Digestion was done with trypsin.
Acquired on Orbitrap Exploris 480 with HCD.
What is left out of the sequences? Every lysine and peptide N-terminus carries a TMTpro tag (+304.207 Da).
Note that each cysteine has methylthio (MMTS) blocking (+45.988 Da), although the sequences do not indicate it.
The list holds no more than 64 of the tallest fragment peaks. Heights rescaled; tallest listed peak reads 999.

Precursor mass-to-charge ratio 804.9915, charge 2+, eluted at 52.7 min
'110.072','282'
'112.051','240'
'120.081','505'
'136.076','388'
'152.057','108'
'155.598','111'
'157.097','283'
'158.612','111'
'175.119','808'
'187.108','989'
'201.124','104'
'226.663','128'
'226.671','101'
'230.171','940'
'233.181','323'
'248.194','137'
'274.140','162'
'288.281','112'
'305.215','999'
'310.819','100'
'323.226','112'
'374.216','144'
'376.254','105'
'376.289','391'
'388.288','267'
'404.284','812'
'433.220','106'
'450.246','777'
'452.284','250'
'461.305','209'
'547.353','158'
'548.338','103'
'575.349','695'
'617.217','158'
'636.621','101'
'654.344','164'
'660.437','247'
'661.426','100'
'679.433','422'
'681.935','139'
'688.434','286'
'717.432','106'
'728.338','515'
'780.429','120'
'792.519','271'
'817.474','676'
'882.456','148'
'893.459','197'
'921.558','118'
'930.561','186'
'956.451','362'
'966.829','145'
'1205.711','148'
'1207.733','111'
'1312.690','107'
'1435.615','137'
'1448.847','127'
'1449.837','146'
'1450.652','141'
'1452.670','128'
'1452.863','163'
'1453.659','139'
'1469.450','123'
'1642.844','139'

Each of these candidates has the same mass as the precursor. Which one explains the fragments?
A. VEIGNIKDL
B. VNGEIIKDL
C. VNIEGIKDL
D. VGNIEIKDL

Candidate D, VGNIEIKDL. b and y ions matched in the spectrum: 7 for A, 8 for B, 7 for C and 11 for D.

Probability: 99%
Explained peaks:
y(3)+	679.433
y(4)+	792.519
y(5)+	921.558
y(8)+	1205.711
b(1)+	404.284
b(2)+	461.305
b(3)+	575.349
b(4)+	688.434
b(5)+	817.474
b(6)+	930.561
b(7)++	681.935
y(3)-H2O+	661.426
a(1)+	376.289
a(3)+	547.353
a(4)+	660.437
tag ion	305.215